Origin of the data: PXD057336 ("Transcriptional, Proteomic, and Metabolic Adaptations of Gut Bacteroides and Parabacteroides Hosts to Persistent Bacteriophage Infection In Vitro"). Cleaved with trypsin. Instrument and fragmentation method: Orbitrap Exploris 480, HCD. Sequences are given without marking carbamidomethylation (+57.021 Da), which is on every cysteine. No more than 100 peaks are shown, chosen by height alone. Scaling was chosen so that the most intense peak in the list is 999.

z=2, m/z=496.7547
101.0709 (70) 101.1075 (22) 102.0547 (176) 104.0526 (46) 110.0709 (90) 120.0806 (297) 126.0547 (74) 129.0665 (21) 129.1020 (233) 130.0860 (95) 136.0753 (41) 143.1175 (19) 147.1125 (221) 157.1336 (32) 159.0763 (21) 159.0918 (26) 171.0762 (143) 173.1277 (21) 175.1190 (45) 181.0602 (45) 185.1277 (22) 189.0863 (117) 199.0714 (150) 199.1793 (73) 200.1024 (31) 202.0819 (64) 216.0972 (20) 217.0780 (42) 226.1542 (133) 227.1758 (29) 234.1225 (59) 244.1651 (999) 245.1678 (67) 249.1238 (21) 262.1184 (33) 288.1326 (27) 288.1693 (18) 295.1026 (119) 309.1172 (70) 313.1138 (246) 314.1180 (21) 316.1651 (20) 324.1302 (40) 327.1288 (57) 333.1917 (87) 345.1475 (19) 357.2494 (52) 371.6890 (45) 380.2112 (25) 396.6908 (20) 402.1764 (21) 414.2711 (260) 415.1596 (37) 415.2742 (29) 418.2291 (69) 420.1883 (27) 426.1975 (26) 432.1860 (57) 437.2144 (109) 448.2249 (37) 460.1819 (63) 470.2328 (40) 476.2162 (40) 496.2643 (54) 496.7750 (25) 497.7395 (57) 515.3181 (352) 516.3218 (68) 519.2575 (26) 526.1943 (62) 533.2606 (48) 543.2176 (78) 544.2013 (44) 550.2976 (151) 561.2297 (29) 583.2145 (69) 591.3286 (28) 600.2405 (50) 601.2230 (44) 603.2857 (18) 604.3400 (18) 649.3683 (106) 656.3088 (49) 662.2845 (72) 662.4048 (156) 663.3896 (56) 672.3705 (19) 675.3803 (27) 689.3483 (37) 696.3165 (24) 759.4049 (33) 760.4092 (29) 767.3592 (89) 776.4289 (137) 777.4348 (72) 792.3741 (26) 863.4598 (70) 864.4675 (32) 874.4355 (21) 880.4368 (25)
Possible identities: {"ESNFTGLPK": "99%"}
Modifications: none; Chemical formula: C44H69N11O15; Calculated monoisotopic mass: 991.4975 Da; Error: -2.6 ppm; Share of listed intensity explained: 56%; Precursor neutral mass: 991.495 Da
Annotated peaks: 147.1125 (y1); 244.1651 (y2); 357.2494 (y3); 414.2711 (y4); 515.3181 (y5); 776.4289 (y7); 863.4598 (y8); 129.1020 (y1-H2O); 130.0860 (y1-NH3); 226.1542 (y2-H2O); 759.4049 (y7-NH3); 199.0714 (b2-H2O); 313.1138 (b3-H2O); 460.1819 (b4-H2O); 561.2297 (b5-H2O); 102.0547 (a1); 189.0863 (a2); 159.0763 (int TG); 202.0819 (int SN); 234.1225 (int NF-CO); 249.1238 (int FT); 262.1184 (int NF); 420.1883 (int NFTG); 101.1075 (K immonium); 120.0806 (F immonium); 245.1678 (y2+i); 314.1180 (b3-H2O+i); 415.2742 (y4+i); 516.3218 (y5+i); 760.4092 (y7-NH3+i); 777.4348 (y7+i); 864.4675 (y8+i)
Probable second peptide in the scan: LLAYDPSSK (2+, m/z 497.27): 227.1758 (b2); 418.2291 (y4); 696.3165 (y6); 767.3592 (y7); 880.4368 (y8)